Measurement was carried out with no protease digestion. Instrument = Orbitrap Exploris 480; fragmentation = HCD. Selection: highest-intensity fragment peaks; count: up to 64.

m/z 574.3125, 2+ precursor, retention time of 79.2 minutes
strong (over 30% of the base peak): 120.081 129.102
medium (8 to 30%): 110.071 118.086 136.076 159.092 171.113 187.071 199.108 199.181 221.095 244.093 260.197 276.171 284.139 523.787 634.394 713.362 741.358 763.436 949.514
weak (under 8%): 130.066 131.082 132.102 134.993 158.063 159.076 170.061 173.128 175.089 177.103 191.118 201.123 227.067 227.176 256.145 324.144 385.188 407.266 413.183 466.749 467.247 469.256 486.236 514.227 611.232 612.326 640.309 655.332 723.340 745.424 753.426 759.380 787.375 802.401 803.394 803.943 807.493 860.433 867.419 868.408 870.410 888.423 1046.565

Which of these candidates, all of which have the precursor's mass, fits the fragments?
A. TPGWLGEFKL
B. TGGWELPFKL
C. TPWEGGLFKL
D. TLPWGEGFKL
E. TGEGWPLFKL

TPWEGGLFKL, option C.

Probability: 99%
Fragment assignments:
| m/z | ion |
|---|---|
| 120.081 | immonium F |
| 132.102 | y1 |
| 159.076 | int. EG-28 |
| 159.092 | immonium W |
| 171.113 | a2 |
| 187.071 | int. EG |
| 199.108 | b2 |
| 244.093 | int. EGG |
| 256.145 | int. PW-28 |
| 260.197 | y2 |
| 276.171 | int. FK |
| 284.139 | int. PW |
| 385.188 | b3 |
| 407.266 | y3 |
| 413.183 | int. PWE |
| 466.749 | y8-17^2+ |
| 486.236 | a4 |
| 514.227 | b4 |
| 523.787 | y9^2+ |
| 634.394 | y6 |
| 640.309 | int. PWEGGL |
| 713.362 | a7 |
| 723.340 | b7-18 |
| 741.358 | b7 |
| 745.424 | y7-18 |
| 763.436 | y7 |
| 860.433 | a8 |
| 870.410 | b8-18 |
| 888.423 | b8 |
| 949.514 | y8 |
| 1046.565 | y9 |